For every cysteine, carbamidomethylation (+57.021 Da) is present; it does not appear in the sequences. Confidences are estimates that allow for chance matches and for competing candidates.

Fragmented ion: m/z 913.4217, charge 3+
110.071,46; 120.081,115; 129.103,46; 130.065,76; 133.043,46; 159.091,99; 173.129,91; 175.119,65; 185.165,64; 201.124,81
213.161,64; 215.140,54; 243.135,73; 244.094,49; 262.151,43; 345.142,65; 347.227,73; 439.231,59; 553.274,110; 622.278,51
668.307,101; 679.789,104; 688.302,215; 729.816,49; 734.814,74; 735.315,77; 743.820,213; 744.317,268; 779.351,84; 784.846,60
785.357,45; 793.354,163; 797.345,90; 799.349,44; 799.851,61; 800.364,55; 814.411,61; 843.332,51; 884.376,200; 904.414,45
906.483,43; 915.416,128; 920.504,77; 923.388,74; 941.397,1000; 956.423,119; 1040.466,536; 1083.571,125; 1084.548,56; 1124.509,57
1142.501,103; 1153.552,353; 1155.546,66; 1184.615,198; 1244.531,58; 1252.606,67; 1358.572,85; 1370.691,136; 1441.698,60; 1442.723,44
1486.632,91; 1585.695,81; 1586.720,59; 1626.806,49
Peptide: LESDTHCLWTDQVLVGSEDYQSR, almost certain
Modified residues: only the fixed ones | Formula: C116H176N32O43S | Calculated mass: 2737.2290 Da | Share of listed intensity explained: 66% | Protein match: Metalloproteinase inhibitor 1 (Timp1, P12032) | Precursor neutral mass: 2737.243 Da | Order not shown by the fragments: L1-E2, S3-C7, Y20-Q21
Matched peaks:
- 110.071: imm. H
- 133.043: imm. C(cam)
- 159.091: imm. W
- 175.119: y1
- 185.165: VL-CO internal
- 213.161: VL internal
- 215.140: a2
- 243.135: b2
- 244.094: DQ internal
- 262.151: y2
- 345.142: TDQ internal
- 553.274: y4
- 622.278: b10++
- 668.307: y5
- 679.789: b11++
- 734.814: b12-H2O++
- 735.315: b12-H2O++ iso1
- 743.820: b12++
- 744.317: b12++ iso1
- 784.846: b13-NH3++
- 793.354: b13++
- 797.345: y6
- 843.332: b7
- 884.376: y7
- 923.388: y8-H2O
- 941.397: y8
- 956.423: b8
- 1040.466: y9
- 1142.501: b9
- 1153.552: y10
- 1358.572: b11
- 1486.632: b12
- 1585.695: b13

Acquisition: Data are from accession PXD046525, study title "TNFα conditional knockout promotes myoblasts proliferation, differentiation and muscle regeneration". The biological source of the sample is Mus musculus. Conditions of this sample: material: primary myoblasts; genotype: floxed control (Tnf flox); time: 2 days differentiation; extract: nuclear protein fraction. Enzymatic digestion was performed using trypsin. Instrument: Orbitrap Exploris 480 (fragmentation by HCD).